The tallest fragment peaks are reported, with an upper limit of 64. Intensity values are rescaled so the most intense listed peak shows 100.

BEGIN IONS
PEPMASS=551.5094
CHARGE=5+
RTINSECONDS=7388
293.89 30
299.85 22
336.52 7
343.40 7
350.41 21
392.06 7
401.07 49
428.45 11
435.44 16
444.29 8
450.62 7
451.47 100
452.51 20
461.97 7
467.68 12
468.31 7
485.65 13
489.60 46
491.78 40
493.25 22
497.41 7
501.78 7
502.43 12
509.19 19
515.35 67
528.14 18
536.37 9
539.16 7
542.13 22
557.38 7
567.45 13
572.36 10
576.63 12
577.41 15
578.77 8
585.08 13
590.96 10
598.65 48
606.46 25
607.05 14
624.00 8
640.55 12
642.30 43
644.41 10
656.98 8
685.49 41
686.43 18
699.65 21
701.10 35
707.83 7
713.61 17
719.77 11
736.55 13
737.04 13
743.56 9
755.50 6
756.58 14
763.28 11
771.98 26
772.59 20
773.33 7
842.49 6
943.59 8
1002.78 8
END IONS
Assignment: [TMTpro]-LAPITSDPTEAAAVGAVEASFK[TMTpro] (prob. 0.99)
Mass error: -1.4 ppm; Backbone bonds with an ion: 11 of 21; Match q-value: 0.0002; Protein: Pyruvate kinase PKM (Pkm, P52480); Location: 401-422; Protein's organism: Mus musculus; Neutral mass: 2752.511 Da
Peak identities:
mz,ion
299.85,y_2++
343.40,y_3++
401.07,b_5++
451.47,y_1
452.51,y_1 iso1
489.60,b_2
598.65,y_2
606.46,y_9++
642.30,y_10++
685.49,y_3
686.43,y_3 iso1
699.65,b_4
701.10,b_11++
736.55,b_12++
756.58,y_4
763.28,b_13-H2O++
771.98,b_13++
1002.78,b_7

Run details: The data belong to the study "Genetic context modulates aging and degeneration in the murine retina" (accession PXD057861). Species of origin: Mus musculus. The peptides result from digestion with trypsin. Setup: Orbitrap Eclipse, CID. MS2 resolution: low (0.5 m/z tolerance).